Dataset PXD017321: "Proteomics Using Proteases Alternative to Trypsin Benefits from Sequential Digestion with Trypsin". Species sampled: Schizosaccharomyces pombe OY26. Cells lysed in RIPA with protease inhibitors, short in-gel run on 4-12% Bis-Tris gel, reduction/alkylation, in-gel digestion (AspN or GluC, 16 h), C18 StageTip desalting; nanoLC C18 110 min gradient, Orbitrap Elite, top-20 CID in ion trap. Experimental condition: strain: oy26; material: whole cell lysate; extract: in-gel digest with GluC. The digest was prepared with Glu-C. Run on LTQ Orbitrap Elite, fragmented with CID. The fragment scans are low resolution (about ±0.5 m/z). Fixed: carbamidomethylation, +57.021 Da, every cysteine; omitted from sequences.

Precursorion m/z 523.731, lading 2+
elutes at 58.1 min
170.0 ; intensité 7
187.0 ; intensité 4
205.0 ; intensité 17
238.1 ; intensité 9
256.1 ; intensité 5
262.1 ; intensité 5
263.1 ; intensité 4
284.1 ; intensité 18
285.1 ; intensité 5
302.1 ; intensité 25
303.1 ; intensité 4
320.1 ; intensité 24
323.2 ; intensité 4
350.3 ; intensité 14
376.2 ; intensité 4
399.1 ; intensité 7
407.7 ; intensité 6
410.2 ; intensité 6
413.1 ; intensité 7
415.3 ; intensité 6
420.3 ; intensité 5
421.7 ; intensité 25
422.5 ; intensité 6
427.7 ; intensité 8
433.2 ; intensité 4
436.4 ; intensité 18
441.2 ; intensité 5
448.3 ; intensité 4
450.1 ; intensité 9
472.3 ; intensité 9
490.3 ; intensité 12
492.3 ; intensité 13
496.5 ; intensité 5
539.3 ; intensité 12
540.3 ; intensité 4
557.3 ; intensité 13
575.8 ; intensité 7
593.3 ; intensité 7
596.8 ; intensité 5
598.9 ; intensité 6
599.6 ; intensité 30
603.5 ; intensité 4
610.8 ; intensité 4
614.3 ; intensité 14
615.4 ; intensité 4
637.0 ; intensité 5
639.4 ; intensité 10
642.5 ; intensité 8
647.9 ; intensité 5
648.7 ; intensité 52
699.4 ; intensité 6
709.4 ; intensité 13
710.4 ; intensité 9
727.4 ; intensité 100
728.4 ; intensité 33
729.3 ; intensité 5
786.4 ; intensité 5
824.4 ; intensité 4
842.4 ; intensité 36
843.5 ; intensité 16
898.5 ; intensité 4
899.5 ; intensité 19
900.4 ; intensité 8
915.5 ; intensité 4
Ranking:
1. GQHSFGIDGE: 0.99
Mods: none | Formula: C44H63N13O17 | Bond coverage: 7 of 9 | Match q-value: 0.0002 | From protein: T-complex protein 1 subunit gamma (cct3, O74341) | Protein positions: 471-480 | Species: Schizosaccharomyces pombe | Neutral mass: 1045.447 Da | Order taken from the database: G1-H3
Assignments:
y2 205.0
y3 320.1
y4 433.2
y5 490.3
b3 323.2
b4 410.2
b5 557.3
b6 614.3
b7 727.4
b8 842.4
b8++ 421.7
b9 899.5
y2-H2O 187.0
y3-H2O 302.1
y4-H2O 415.3
y5-H2O 472.3
b5-H2O 539.3
b7-H2O 709.4
b8-H2O 824.4
a7 699.4
b6 isotope 615.4
b7 isotope 728.4
b8 isotope 843.5
b9 isotope 900.4